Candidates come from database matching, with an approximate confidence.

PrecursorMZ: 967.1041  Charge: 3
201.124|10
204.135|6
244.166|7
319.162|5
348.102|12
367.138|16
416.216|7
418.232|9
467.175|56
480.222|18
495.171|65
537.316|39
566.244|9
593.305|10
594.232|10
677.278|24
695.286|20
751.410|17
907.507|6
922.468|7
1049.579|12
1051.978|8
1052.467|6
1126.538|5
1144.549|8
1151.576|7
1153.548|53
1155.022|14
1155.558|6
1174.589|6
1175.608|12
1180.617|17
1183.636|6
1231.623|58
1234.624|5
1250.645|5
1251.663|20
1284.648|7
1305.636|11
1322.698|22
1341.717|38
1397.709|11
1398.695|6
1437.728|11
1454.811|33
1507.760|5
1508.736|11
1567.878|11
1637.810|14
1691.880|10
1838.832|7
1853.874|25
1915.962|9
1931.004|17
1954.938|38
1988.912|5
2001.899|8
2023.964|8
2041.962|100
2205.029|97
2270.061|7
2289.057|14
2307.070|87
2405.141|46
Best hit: C[Pyro-carbamidomethyl]FGFVTYSTSEEADAAMAARPHVVDGK (0.70); or none of these (0.30)
Precursor neutral mass: 2898.290 Da
Ion assignments: 201.124 [int(VT)], 204.135 [y2], 319.162 [y3], 348.102 [b3], 418.232 [y4], 467.175 [a4], 495.171 [b4], 566.244 [a5], 594.232 [b5], 677.278 [b6-H2O], 695.286 [b6], 751.410 [y7], 907.507 [y8], 1049.579 [y10], 1153.548 [y22^2], 1180.617 [y11], 1234.624 [y12-NH3], 1251.663 [y12], 1322.698 [y13], 1437.728 [y14], 1637.810 [y16], 1853.874 [y18], 1954.938 [y19], 2023.964 [y20-H2O], 2041.962 [y20], 2205.029 [y21], 2289.057 [y22-NH3], 2405.141 [y23]

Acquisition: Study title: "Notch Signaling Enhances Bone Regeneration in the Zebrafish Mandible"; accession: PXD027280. The biological source of the sample is Danio rerio. Conditions of this sample: material: regenerating mandible tissue. The proteins underwent trypsin digestion. Measured on Q Exactive HF. Fragment m/z values are singly charged equivalents where a charge could be assigned, and as recorded otherwise.